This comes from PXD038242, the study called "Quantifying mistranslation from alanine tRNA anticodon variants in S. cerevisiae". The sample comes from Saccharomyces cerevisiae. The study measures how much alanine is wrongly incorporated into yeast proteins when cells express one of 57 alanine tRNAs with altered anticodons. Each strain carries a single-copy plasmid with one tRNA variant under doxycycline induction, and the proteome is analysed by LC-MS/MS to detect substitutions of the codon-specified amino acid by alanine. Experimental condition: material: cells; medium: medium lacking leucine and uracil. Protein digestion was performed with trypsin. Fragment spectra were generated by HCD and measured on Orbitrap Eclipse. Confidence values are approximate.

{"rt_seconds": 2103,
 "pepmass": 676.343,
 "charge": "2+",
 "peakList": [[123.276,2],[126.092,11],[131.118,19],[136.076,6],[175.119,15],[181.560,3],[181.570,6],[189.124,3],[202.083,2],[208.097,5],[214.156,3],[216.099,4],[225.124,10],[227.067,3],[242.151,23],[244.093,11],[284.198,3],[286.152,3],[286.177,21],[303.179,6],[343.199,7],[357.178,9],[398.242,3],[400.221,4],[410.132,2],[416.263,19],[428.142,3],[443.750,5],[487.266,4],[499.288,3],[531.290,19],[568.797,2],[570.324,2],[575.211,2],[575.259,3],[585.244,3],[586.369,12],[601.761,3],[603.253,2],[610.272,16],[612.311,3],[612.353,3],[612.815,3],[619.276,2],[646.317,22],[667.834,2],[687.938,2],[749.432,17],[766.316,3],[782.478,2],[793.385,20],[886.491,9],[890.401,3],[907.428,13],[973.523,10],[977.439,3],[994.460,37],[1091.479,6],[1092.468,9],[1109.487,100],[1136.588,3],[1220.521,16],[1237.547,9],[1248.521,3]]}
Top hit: GASYSHYGIQIR, 0.90; or GASYSHYGIIQR, 0.10
Two adjacent residues could be the other way round.
Theoretical neutral mass: 1350.6680 Da
Intensity explained: 22%
Bond coverage: 8 of 11
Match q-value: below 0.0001
Source protein: DNA-directed RNA polymerase I subunit RPA135 (RPA135, P22138)
Precursor neutral mass: 1350.671 Da
Fragment ions for the leading candidate: 175.119 y(1), 416.263 y(3), 586.369 y(5), 749.432 y(6), 886.491 y(7), 443.750 y(7)++, 973.523 y(8), 487.266 y(8)++, 1136.588 y(9), 568.797 y(9)++, 612.311 y(10)++, 216.099 b(3), 603.253 b(6), 766.316 b(7), 585.244 b(6)-H2O, 575.259 a(6), 667.834 precursor-NH3++, 136.076 imm. Y, 612.815 y(10)++ isotope